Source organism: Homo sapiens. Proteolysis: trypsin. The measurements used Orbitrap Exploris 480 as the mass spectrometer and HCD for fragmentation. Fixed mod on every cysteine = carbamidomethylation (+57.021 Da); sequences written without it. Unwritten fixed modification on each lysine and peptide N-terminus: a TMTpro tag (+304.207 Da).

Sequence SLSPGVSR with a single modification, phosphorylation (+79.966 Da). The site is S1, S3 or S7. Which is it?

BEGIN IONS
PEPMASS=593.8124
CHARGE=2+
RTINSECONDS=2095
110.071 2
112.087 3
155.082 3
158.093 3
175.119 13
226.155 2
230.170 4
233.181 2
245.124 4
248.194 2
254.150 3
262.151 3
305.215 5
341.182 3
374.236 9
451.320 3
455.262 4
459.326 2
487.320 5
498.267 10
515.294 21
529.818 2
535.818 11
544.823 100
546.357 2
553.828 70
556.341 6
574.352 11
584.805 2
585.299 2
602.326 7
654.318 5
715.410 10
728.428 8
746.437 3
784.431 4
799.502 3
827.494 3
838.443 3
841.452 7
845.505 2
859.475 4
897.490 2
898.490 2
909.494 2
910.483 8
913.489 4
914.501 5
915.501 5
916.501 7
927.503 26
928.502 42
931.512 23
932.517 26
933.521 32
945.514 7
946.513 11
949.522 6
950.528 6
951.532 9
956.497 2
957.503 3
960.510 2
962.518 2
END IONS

Putting the modification on S1 matches y6 at 602.326 and y7 at 715.410; putting it on S3 does not. y5 at 515.294, y6 at 602.326 and y7 at 715.410 can be matched with the modification on S1, but not with it on S7. S1 carries the modification: S(+79.97)LSPGVSR.

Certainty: very strong
Annotated peaks:
  175.119 y1
  262.151 y2
  515.294 y5
  602.326 y6
  715.410 y7
  585.299 b2
  158.093 y1-NH3
  245.124 y2-NH3
  498.267 y5-NH3
  487.320 b2-H3PO4
  574.352 b3-H3PO4
  654.318 b3-H2O
  728.428 b5-H3PO4
  827.494 b6-H3PO4
  544.823 prec-H3PO4^2+
  584.805 prec-H2O^2+
  254.150 int(PGV)
  341.182 int(SPGV)
  112.087 immonium R-NH3
  305.215 intact tag